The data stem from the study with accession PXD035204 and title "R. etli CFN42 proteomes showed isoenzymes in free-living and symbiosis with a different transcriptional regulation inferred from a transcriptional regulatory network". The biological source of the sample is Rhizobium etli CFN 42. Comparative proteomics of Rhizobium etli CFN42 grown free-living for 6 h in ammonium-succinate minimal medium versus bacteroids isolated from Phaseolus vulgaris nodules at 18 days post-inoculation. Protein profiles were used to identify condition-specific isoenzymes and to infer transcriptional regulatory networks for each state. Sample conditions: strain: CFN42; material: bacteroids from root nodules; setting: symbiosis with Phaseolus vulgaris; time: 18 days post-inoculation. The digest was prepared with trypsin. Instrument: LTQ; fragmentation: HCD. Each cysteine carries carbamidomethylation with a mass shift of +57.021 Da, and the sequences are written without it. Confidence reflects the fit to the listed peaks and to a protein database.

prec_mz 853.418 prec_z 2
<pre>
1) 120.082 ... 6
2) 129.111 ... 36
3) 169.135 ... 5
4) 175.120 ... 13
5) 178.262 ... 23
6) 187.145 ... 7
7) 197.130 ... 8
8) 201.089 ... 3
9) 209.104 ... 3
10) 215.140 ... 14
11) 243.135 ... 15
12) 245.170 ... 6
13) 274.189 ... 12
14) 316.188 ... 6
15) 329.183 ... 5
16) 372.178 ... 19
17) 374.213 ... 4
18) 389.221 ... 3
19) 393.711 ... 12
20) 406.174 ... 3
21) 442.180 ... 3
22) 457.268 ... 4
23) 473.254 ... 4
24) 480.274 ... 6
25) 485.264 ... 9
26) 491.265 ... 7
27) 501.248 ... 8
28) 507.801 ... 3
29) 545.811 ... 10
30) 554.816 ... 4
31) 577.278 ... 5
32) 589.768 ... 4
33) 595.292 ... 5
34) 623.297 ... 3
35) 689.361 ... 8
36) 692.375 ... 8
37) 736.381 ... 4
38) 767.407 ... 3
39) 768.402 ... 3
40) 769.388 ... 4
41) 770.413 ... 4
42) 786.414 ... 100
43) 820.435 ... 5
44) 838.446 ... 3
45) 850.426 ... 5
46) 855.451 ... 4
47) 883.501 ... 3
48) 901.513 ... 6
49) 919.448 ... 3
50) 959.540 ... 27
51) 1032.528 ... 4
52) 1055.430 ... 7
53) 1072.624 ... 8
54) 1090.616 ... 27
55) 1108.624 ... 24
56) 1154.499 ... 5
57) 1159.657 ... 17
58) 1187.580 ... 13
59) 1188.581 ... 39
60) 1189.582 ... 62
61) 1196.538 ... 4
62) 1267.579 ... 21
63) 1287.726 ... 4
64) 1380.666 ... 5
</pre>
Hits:
- GSGFGIPGIQ(+0.98)VDGMDVR (confidence 35%)
Ion assignments: 175.120: y1; 274.189: y2; 389.221: y3; 577.278: y5; 1187.580: y11; 406.174: b5; 786.414: b9; 501.248: b6-H2O; 768.402: b9-H2O; 120.082: imm. F